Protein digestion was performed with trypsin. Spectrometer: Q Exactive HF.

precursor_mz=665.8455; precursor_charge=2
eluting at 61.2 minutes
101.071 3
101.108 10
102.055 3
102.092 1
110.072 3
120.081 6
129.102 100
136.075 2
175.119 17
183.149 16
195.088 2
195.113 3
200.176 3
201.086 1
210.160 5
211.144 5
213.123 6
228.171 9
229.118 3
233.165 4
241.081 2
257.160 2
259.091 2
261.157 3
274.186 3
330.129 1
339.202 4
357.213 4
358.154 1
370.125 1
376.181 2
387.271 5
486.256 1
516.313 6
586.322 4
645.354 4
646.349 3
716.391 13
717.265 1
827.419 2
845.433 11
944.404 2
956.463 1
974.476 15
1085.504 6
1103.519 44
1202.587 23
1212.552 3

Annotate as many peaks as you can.
y9: 1103.519
y10: 1202.587
y1: 175.119
y8: 974.476
y6: 716.391
y7: 845.433
a1: 101.108
b2: 228.171
y4: 516.313
y9-H2O: 1085.504
b2-H2O: 210.160
y3: 387.271
b2-NH3: 211.144
b3: 357.213
y5: 645.354
b3-H2O: 339.202
y2: 274.186
a2: 200.176
imm E: 102.055
internal-VE: 229.118
internal-EE-H2O: 241.081
y7-H2O: 827.419
internal-EE: 259.091
y2-NH3: 257.160
internal-EEA: 330.129
b4: 486.256
internal-EA: 201.086
y8-H2O: 956.463

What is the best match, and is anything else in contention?
KVEEEAEEIVR
Chance of being right: 0.99

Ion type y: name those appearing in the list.
y1, y2, y3, y4, y5, y6, y7, y8, y9 and y10.